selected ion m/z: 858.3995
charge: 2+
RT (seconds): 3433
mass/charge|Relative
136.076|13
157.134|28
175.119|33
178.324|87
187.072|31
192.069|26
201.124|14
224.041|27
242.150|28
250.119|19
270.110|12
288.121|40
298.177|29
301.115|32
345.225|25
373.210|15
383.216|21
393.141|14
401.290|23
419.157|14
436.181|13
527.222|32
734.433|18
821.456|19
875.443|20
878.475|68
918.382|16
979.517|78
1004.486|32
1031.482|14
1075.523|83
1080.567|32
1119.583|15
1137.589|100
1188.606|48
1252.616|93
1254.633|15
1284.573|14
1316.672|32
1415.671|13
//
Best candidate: GENYDGTTGSFADLLR [almost certain]
Mods: none
Monoisotopic mass: 1714.7798 Da
Error: +2.7 ppm
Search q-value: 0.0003
Measured neutral mass: 1714.784 Da
Order not shown by the fragments: G1-E2, S10-D13
Fragment annotation: 175.119 y1 +R, 401.290 y3 +LL, 821.456 y7, 878.475 y8 +G, 979.517 y9 +T, 1080.567 y10 +T, 1137.589 y11 +G, 1252.616 y12 +D, 1415.671 y13 +Y, 187.072 b2 +GE, 301.115 b3 +N, 1119.583 y11-H2O, 393.141 int. NYD, 136.076 immonium Y

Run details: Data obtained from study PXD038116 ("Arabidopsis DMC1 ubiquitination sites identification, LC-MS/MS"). Digestion enzyme: trypsin. Mass spectrometer: Orbitrap Fusion Lumos.